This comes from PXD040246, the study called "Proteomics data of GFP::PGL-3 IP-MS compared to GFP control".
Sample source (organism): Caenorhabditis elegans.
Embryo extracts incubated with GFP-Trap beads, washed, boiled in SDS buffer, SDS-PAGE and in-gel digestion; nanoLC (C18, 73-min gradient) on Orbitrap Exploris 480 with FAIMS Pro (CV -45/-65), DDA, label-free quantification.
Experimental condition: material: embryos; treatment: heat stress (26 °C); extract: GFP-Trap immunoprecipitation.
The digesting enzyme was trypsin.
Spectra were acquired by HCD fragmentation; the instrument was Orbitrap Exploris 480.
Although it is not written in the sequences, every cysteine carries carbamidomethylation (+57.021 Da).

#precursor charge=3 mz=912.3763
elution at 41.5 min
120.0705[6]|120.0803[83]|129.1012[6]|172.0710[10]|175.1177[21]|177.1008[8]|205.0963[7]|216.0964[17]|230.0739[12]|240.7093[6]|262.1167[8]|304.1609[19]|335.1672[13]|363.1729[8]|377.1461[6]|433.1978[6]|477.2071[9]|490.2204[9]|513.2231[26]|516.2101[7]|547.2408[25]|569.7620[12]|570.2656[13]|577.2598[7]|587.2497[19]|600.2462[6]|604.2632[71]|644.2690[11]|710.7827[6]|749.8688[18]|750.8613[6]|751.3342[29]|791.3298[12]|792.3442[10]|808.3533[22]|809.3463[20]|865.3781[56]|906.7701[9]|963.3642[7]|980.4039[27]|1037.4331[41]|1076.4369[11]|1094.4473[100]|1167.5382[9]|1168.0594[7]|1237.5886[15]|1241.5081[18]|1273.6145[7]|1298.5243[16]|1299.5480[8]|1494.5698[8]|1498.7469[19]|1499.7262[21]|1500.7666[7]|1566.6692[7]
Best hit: TGGFGGGAGFGNNGGNDGFGGDGGFGGGEER
Match probability: 99%
PTMs: none | Monoisotopic mass: 2734.1029 Da | Error: +1.5 ppm | Bonds covered: 18 of 30 | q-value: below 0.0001 | Taxon: Caenorhabditis elegans | Neutral mass: 2734.107 Da | Stretches of unproven order: T1-G3, G7-F10, G11-N12, G14-D17, F19-G20, G21-D22
Ion assignments: 120.08 imm. F, 172.07 internal GN, 175.12 y1, 177.10 internal GF-CO, 205.10 internal GF, 216.10 b3, 230.07 internal ND, 262.12 internal GGF, 304.16 y2, 335.17 a4, 363.17 b4, 433.20 y3, 477.21 b6, 490.22 y4, 516.21 b7-H2O, 547.24 y5, 587.25 b8-H2O, 604.26 y6, 644.27 b9-H2O, 751.33 y7, 791.33 y8-NH3, 808.35 y8, 809.35 b10, 865.38 y9, 963.36 y10-NH3, 980.40 b12, 1037.43 y11, 1076.44 b13-H2O, 1094.45 b13, 1241.51 y13, 1298.52 y14, 1494.57 b18